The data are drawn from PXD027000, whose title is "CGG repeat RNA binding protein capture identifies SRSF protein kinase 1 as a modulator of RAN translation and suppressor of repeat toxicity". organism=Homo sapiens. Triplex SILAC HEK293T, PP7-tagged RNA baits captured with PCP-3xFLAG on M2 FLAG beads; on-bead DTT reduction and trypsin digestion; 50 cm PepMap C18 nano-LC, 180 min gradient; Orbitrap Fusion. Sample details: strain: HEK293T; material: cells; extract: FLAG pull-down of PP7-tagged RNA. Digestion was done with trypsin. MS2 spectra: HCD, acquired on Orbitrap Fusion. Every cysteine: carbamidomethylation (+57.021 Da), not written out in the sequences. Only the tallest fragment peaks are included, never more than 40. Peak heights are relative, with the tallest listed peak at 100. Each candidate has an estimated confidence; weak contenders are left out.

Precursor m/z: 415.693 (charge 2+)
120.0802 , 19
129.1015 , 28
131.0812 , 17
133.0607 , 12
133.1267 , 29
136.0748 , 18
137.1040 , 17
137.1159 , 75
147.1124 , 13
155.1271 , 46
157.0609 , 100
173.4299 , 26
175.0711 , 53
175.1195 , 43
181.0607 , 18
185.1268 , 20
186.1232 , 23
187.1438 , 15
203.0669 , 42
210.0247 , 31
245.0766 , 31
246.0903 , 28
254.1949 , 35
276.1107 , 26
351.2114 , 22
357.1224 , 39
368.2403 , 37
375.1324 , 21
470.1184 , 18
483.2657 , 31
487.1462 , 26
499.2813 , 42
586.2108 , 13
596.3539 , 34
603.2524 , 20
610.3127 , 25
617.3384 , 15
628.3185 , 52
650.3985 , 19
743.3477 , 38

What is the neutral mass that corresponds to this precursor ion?
829.371 Da; that is (m/z − 1.00728) times 2.

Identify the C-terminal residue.
K, that is, lysine.

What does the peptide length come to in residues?
A total of 7 residues.

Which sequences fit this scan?
SDEMNVK[+8.0142]
Match confidence: almost certain, 99%

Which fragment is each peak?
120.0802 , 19 unassigned
129.1015 , 28 unassigned
131.0812 , 17 unassigned
133.0607 , 12 unassigned
133.1267 , 29 unassigned
136.0748 , 18 unassigned
137.1040 , 17 unassigned
137.1159 , 75 y1-H2O
147.1124 , 13 unassigned
155.1271 , 46 y1
157.0609 , 100 unassigned
173.4299 , 26 unassigned
175.0711 , 53 a2
175.1195 , 43 unassigned
181.0607 , 18 unassigned
185.1268 , 20 unassigned
186.1232 , 23 unassigned
187.1438 , 15 unassigned
203.0669 , 42 b2
210.0247 , 31 unassigned
245.0766 , 31 unassigned
246.0903 , 28 unassigned
254.1949 , 35 y2
276.1107 , 26 unassigned
351.2114 , 22 y3-NH3
357.1224 , 39 int. EMN-H2O
368.2403 , 37 y3
375.1324 , 21 int. EMN
470.1184 , 18 unassigned
483.2657 , 31 unassigned
487.1462 , 26 unassigned
499.2813 , 42 y4
586.2108 , 13 unassigned
596.3539 , 34 unassigned
603.2524 , 20 unassigned
610.3127 , 25 y5-H2O
617.3384 , 15 unassigned
628.3185 , 52 y5
650.3985 , 19 unassigned
743.3477 , 38 y6

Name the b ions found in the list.
b2.

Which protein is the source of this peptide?
Myosin light polypeptide 6 (MYL6, P60660), residues 57 to 63.